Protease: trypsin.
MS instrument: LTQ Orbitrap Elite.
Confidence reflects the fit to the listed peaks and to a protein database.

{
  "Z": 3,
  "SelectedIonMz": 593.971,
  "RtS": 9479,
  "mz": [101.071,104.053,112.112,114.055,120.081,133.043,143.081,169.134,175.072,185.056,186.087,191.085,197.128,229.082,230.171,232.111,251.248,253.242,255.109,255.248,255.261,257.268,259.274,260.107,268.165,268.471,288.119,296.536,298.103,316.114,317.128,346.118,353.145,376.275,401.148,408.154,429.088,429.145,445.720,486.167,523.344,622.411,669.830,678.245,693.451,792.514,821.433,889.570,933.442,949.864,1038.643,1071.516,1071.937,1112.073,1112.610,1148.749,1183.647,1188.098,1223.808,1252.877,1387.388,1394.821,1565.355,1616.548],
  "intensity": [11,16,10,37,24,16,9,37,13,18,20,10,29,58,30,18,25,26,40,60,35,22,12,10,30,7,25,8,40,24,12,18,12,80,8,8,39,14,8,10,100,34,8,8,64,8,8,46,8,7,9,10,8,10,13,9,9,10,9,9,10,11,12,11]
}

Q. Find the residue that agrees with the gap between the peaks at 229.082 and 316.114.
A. The residue matching the gap of 87.032 is serine (S), residue mass 87.032.

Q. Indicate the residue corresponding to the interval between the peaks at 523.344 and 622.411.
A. Measured gap 99.067 versus residue mass 99.068: a match to valine (V).

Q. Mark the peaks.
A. 376.275 (y1+ +K(+229.16)) | 523.344 (y2+ +F) | 622.411 (y3+ +V) | 693.451 (y4+ +A) | 792.514 (y5+ +V) | 889.570 (y6+ +P) | 114.055 (b1+ +(+42.01)-A) | 229.082 (b2+ +D) | 316.114 (b3+ +S) | 298.103 (b3-H2O+) | 429.145 (b4-H2O+) | 486.167 (b5-H2O+) | 288.119 (a3+) | 169.134 (int. VP-CO) | 186.087 (int. GQ) | 197.128 (int. VP) | 232.111 (int. C(+57.02)V-CO) | 260.107 (int. C(+57.02)V) | 268.165 (int. PVA) | 317.128 (int. MGQ) | 346.118 (int. GQC(+57.02)) | 101.071 (imm. Q) | 104.053 (imm. M) | 120.081 (imm. F) | 133.043 (imm. C(cam)) | 230.171 (cleaved tag)

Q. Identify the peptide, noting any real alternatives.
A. (+42.01)-ADSMGQC(+57.02)VPVAVFK(+229.16)
Confidence in the match: secure, 99%
Not ruled out: none close

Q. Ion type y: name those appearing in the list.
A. y1, y2, y3, y4, y5 and y6.

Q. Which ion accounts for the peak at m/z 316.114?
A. Peak m/z 316.114 -> b3+: the first 3 residues (ADS), charge 1+.

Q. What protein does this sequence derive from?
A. GTP-binding nuclear protein Ran (A0A3Q2DE94), residues 2 to 15.

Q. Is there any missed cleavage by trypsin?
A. Zero.